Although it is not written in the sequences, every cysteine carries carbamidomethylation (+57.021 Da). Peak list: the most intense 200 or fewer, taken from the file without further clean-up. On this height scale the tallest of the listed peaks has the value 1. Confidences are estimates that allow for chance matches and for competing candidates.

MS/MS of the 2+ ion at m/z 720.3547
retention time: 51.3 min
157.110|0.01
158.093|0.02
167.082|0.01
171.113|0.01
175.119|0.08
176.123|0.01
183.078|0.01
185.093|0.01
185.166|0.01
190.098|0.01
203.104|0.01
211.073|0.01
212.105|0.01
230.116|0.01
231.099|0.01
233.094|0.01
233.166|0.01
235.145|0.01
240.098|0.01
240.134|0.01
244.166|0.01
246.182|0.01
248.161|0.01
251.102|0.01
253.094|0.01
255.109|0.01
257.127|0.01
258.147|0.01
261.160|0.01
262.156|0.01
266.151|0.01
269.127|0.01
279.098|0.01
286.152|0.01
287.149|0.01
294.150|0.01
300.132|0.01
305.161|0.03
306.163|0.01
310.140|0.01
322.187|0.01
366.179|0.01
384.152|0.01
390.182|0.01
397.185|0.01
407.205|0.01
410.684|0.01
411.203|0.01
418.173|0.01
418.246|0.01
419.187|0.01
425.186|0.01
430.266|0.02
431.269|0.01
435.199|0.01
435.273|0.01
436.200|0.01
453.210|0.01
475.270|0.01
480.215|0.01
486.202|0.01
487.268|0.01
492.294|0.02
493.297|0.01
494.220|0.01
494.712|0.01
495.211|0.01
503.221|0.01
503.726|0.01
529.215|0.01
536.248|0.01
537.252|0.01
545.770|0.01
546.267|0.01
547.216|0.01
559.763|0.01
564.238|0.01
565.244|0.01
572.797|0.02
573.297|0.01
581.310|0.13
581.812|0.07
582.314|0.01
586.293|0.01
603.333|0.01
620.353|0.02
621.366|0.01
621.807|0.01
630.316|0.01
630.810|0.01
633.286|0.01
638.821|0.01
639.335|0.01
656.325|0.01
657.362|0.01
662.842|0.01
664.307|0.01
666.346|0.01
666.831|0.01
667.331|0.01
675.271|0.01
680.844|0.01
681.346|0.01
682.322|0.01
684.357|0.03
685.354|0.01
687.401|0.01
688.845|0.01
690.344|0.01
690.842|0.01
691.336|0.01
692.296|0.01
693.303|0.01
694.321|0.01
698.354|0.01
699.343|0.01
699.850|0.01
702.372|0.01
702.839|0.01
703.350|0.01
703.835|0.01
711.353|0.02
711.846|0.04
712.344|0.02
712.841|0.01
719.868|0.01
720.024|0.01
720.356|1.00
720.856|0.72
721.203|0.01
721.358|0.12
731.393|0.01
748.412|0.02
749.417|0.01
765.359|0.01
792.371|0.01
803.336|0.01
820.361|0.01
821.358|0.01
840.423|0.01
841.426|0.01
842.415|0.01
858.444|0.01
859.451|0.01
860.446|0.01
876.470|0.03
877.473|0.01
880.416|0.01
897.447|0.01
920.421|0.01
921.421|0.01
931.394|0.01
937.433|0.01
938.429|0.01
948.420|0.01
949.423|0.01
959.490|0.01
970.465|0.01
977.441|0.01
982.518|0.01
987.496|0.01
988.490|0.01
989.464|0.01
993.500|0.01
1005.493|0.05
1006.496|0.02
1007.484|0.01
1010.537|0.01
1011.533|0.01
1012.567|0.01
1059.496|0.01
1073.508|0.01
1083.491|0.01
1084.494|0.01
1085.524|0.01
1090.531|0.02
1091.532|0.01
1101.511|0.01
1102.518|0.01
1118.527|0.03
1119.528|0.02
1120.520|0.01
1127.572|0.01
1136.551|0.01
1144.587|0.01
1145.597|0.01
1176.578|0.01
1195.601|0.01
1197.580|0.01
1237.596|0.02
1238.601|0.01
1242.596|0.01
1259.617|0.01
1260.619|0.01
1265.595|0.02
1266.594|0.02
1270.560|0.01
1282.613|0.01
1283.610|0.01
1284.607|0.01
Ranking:
* YDREQQQGLFR [almost certain, 99%]
Mods: none; Calculated mass: 1438.6953 Da; Measured neutral mass: 1438.695 Da; Residues whose order the peaks leave open: none
Fragment assignments:
720.36: precursor++
720.86: precursor++ isotope
581.31: y9++
721.36: precursor++ 2nd isotope
175.12: y1+
581.81: y9++ isotope
711.85: precursor-NH3++
305.16: y2-NH3+
1118.53: b9+
876.47: y7+
712.34: precursor-NH3++ isotope
492.29: y4+
1237.60: a10+
1265.60: b10+
711.35: precursor-H2O++
572.80: y9-NH3++
748.41: y6+
1090.53: a9+
1119.53: b9+ isotope
620.35: y5+
158.09: y1-NH3+
1266.59: b10+ isotope
1259.62: y10-NH3+
435.20: b3+
322.19: y2+
820.36: b6+
877.47: y7+ isotope
948.42: b7+
1238.60: a10+ isotope
692.30: b5+
564.24: b4+
418.17: b3-NH3+
279.10: b2+
1144.59: y9-NH3+
251.10: a2+
1091.53: a9+ isotope
859.45: y7-NH3+
988.49: y8-NH3+
987.50: y8-H2O+
1260.62: y10-NH3+ isotope
630.32: y10-NH3++
503.22: b8++
582.31: y9++ 2nd isotope
573.30: y9-NH3++ isotope
638.82: y10++
749.42: y6+ isotope
547.22: b4-NH3+
731.39: y6-NH3+
603.33: y5-NH3+
1145.60: y9-NH3+ isotope
493.30: y4+ isotope
1101.51: b9-NH3+
536.25: a4+
949.42: b7+ isotope
920.42: a7+
435.27: y3+
494.71: b8-NH3++
821.36: b6+ isotope
171.11: int(GL)
475.27: y4-NH3+
157.11: y1-H2O+
675.27: b5-NH3+
921.42: a7+ isotope
503.73: b8++ isotope
537.25: a4+ isotope
176.12: y1+ isotope
664.31: a5+
712.84: precursor-NH3++ 2nd isotope
418.25: y3-NH3+
494.22: b8-H2O++
693.30: b5+ isotope
306.16: y2-NH3+ isotope
1102.52: b9-NH3+ isotope
803.34: b6-NH3+
495.21: b8-NH3++ isotope
233.17: int(LF-CO)
931.39: b7-NH3+
565.24: b4+ isotope
257.13: int(QQ)
407.21: a3+
436.20: b3+ isotope
261.16: int(LF)
559.76: b9++
410.68: b6++
286.15: int(RE)

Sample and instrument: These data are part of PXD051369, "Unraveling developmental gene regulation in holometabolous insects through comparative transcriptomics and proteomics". Organism(s): Bombyx mori. The proteins had been digested by trypsin. These are HCD spectra acquired on Orbitrap Exploris 480.